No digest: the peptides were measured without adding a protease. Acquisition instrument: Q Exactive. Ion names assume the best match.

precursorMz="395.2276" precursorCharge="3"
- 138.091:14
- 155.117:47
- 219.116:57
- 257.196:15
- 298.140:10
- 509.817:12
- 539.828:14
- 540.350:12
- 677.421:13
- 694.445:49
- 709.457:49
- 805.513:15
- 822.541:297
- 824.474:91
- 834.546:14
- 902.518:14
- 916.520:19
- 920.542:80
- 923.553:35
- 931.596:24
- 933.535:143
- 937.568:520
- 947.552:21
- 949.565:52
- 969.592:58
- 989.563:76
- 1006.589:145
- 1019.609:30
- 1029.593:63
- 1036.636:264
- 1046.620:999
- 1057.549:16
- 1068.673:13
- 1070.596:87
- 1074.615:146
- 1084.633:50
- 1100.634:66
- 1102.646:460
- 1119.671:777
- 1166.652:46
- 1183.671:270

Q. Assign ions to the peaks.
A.
m/z 219.116: a2
m/z 298.140: b3-CH4SO
m/z 509.817: y8-H2O++
m/z 677.421: y5-NH3
m/z 694.445: y5
m/z 805.513: y6-NH3
m/z 822.541: y6
m/z 920.542: y7-NH3
m/z 937.568: y7
m/z 1019.609: y8-NH3
m/z 1036.636: y8
m/z 1183.671: prec

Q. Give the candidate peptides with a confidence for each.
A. M(ox)VDKHIRRL 0.99

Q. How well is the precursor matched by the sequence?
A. Taking 395.2291 as the calculated m/z, the error equals -3.9 ppm.

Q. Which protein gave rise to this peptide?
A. Inhibitor of growth protein 4 (ING4, Q9UNL4), residues 92 to 100 (other genes whose proteins hold it: 1).

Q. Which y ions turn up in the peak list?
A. y5, y6, y7 and y8.

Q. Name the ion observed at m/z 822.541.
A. What appears at m/z 822.541 is y6, namely the last 6 residues (KHIRRL), charge 1+.